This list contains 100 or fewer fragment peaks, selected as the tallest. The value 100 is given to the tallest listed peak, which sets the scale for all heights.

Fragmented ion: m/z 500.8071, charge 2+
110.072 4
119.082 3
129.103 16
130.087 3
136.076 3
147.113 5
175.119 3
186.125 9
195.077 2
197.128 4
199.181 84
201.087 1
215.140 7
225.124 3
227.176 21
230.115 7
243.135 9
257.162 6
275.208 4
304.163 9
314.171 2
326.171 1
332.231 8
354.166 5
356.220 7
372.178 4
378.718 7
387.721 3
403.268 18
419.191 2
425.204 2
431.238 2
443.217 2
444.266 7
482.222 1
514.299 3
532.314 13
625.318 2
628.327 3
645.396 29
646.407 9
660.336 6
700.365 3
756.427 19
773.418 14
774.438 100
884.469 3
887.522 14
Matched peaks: 147.11: y1, 275.21: y2, 332.23: y3, 403.27: y4, 532.31: y5, 645.40: y6, 774.44: y7, 387.72: y7 2+, 887.52: y8, 444.27: y8 2+, 227.18: b2, 356.22: b3, 129.10: y1-H2O, 130.09: y1-NH3, 756.43: y7-H2O, 378.72: y7-H2O 2+, 199.18: a2, 186.13: internal GK, 201.09: internal Q[+0.9840]A, 215.14: internal IE-CO, 225.12: internal IE-H2O, 243.14: internal IE, 257.16: internal AGK, 314.17: internal LQ[+0.9840]A, 354.17: internal ELQ[+0.9840]-H2O, 372.18: internal ELQ[+0.9840], 443.22: internal ELQ[+0.9840]A
Shortlist:
1. LIELQ[+0.9840]AGKK (95%)
PTMs: deamidation on Q5
Monoisotopic mass: 999.5964 Da
Backbone bonds with an ion: 8 of 8
Source protein: Glucosidase 2 subunit beta (PRKCSH, P14314)
Organism: Homo sapiens

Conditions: The analysed material came from Homo sapiens. The peptides result from digestion with trypsin. Dissociation method: HCD.